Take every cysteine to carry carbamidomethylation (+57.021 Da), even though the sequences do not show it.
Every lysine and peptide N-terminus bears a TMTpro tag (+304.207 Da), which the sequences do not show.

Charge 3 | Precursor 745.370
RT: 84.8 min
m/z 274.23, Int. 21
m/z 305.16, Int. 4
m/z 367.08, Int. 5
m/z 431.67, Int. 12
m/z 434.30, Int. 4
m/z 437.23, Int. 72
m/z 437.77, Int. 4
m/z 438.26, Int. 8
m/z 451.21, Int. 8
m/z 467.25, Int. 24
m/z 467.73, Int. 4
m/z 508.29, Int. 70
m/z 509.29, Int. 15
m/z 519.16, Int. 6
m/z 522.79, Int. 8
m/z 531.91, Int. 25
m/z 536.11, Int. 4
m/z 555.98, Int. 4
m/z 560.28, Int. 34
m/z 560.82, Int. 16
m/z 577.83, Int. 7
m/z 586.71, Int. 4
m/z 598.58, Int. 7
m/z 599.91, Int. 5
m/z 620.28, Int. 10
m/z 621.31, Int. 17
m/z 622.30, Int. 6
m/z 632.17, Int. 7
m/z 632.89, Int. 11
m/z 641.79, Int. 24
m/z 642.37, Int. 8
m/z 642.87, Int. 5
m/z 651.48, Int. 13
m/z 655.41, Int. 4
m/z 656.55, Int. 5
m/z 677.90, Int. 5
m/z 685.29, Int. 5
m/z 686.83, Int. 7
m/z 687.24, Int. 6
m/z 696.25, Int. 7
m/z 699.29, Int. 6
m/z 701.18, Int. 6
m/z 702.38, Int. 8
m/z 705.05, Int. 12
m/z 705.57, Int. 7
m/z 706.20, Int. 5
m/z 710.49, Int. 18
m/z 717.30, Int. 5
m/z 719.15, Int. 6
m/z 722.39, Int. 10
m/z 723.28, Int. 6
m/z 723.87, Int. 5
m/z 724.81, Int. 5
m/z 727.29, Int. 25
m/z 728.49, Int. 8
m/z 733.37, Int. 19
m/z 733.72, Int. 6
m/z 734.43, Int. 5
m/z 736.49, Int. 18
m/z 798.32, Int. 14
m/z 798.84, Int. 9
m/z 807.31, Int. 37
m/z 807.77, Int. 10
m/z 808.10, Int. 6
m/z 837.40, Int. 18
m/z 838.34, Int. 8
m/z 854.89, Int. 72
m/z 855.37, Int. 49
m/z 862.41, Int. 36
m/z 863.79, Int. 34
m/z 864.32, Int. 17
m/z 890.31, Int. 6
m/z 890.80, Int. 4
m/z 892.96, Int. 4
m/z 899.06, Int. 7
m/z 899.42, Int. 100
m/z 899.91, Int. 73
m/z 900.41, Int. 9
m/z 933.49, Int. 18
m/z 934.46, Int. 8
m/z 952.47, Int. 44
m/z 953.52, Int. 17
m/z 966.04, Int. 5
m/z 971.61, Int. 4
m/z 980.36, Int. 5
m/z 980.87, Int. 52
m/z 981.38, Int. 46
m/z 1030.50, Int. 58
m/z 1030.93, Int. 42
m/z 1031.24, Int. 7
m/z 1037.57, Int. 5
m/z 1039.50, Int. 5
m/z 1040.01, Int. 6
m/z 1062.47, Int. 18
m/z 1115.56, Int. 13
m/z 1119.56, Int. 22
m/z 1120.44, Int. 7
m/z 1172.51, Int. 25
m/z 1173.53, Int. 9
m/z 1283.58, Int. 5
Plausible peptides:
1. EWLEAEGYDDTIAYVR, near certain, 99%
Molecular formula: C95[13C]7H149N21[15N]2O33; Matched intensity: 61%; Bonds covered: 15 of 15; Protein: FO synthase (KY5_3501c, A0A291Q9Z5); Position in protein: 151-166; Taxon: Streptomyces formicae; Precursor neutral mass: 2233.088 Da
Peak identities: y2 274.23 | b4²⁺ 431.67 | b1 434.30 | y3 437.23 | y4 508.29 | y4+i 509.29 | b6²⁺ 531.91 | b7²⁺ 560.28 | y10²⁺ 586.71 | b2 620.28 | y5 621.31 | y5+i 622.30 | b8-H2O²⁺ 632.89 | b8²⁺ 641.79 | y11²⁺ 651.48 | y12²⁺ 686.83 | b9²⁺ 699.29 | y6 722.39 | b3 733.37 | b11-H2O²⁺ 798.32 | b11²⁺ 807.31 | y7 837.40 | y7+i 838.34 | b12-H2O²⁺ 854.89 | b4 862.41 | b12²⁺ 863.79 | b13²⁺ 899.42 | b5 933.49 | y8 952.47 | y8+i 953.52 | b14²⁺ 980.87 | b15²⁺ 1030.50 | b6 1062.47 | y9 1115.56 | b7 1119.56 | b7+i 1120.44 | y10 1172.51 | y10+i 1173.53 | y11-H2O 1283.58

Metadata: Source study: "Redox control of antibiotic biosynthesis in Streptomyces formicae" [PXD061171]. Species sampled: Streptomyces formicae. The protein sample was treated with trypsin for digestion. Setup: Orbitrap Eclipse, CID. Fragments were measured at unit resolution, so match them within 0.5 m/z.